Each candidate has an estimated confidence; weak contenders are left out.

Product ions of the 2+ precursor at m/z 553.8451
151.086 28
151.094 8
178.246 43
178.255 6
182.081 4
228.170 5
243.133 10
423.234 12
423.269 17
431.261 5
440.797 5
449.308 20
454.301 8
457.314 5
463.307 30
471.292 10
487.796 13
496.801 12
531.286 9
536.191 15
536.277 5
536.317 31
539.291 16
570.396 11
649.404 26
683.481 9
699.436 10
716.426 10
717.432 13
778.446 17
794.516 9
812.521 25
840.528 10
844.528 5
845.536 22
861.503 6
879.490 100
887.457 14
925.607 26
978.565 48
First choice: KTKVIELLY, probability 99%
Theoretical neutral mass: 1105.6747 Da | Mass error: +0.9 ppm | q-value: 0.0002 | Source protein: ADP-ribosylation factor-binding protein GGA3 (GGA3, Q9NZ52) | Measured neutral mass: 1105.676 Da | Order not shown by the fragments: K1-V4
Fragment annotation:
- y1, 182.081
- b4, 457.314
- b5, 570.396
- b6, 699.436
- b7, 812.521
- b8, 925.607
- b8++, 463.307
- b7-H2O, 794.516
- b8-H2O++, 454.301
Looks chimeric with: KVTELLRTF, 2+, precursor 553.83. Ions: b2 228.170, y3 423.234, y4 536.317, y5 649.404, y6 778.446, b7 840.528, y7 879.490, y8 978.565

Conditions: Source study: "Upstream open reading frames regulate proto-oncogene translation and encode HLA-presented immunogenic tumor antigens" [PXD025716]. Species sampled: Homo sapiens. No protease was added before measurement. Note that fragmentation was by CID.